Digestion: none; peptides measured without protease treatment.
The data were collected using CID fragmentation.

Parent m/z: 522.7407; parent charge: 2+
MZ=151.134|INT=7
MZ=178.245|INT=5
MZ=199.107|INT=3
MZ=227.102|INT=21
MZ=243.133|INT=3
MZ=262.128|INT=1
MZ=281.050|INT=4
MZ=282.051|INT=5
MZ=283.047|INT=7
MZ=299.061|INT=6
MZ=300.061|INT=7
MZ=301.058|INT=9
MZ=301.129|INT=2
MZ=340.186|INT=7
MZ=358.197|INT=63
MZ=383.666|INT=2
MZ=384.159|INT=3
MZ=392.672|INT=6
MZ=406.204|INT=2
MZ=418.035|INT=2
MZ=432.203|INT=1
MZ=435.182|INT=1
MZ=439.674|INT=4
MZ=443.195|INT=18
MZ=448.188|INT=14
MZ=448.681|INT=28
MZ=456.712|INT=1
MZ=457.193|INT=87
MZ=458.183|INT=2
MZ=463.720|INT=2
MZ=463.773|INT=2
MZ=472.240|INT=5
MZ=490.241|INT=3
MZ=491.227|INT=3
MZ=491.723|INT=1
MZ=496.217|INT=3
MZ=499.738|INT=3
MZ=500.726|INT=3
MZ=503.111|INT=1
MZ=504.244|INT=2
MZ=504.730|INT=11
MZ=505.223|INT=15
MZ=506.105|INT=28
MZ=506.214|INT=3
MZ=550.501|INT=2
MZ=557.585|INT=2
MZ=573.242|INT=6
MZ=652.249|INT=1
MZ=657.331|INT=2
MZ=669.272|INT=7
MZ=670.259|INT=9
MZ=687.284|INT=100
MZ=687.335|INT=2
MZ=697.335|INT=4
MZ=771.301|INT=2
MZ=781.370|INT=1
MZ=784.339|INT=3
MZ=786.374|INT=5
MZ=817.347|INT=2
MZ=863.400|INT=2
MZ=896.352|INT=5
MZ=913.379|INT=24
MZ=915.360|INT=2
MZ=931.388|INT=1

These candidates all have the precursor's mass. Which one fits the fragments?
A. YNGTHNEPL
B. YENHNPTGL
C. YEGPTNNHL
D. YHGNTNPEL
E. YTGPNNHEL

Select D (YHGNTNPEL).

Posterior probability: 99%
Fragment ions: 199.107: int. PE-CO, 227.102: int. PE, 243.133: y2-H2O, 301.129: b2, 340.186: y3-H2O, 358.197: y3, 383.666: b7-H2O++, 384.159: b7-NH3++, 392.672: b7++, 432.203: y8-H2O++, 448.188: b8-H2O++, 448.681: b8-NH3++, 457.193: b8++, 472.240: y4, 573.242: b5, 669.272: b6-H2O, 670.259: b6-NH3, 687.284: b6, 687.335: y6, 784.339: b7, 863.400: y8-H2O, 896.352: b8-NH3, 913.379: b8